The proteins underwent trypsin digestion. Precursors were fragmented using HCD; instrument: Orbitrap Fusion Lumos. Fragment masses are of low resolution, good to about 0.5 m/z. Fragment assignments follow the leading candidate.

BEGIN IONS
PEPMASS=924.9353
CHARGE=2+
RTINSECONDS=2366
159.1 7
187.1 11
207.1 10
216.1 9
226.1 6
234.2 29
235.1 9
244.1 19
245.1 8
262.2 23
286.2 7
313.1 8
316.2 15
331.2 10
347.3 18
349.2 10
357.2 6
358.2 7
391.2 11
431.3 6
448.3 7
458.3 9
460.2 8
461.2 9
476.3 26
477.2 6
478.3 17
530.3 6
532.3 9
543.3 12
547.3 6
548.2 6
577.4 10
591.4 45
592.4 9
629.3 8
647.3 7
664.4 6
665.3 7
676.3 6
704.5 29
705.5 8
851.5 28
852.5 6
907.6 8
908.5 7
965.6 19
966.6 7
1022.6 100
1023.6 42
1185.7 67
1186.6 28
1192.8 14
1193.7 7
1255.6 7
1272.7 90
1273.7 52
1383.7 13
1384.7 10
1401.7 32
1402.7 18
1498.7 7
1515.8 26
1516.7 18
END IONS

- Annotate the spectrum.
  1022.6 y9, 1272.7 y11, 1185.7 y10, 1273.7 y11 isotope, 591.4 y5, 1023.6 y9 isotope, 1401.7 y12, 704.5 y6, 234.2 y2, 1186.6 y10 isotope, 851.5 y7, 1515.8 y13, 476.3 y4, 965.6 y8, 347.3 y3, 1402.7 y12 isotope, 1516.7 y13 isotope, 316.2 b3-H2O, 1383.7 y12-H2O, 187.1 b2, 577.4 b5, 458.3 y4-H2O, 592.4 y5 isotope, 216.1 y2-H2O, 705.5 y6 isotope, 966.6 y8 isotope, 647.3 b6-NH3, 448.3 b4, 159.1 a2, 1255.6 y11-NH3, 1498.7 y13-NH3, 477.2 y4 isotope, 852.5 y7 isotope, 664.4 b6, 431.3 b4-NH3

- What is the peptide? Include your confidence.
  VSFNESYGNFIDELSK
Certainty: 99%

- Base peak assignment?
  What appears at m/z 1022.6 is y9, namely the last 9 residues (GNFIDELSK), charge 1+.

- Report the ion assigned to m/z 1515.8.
  The signal at m/z 1515.8 corresponds to y13, namely the last 13 residues (NESYGNFIDELSK), charge 1+.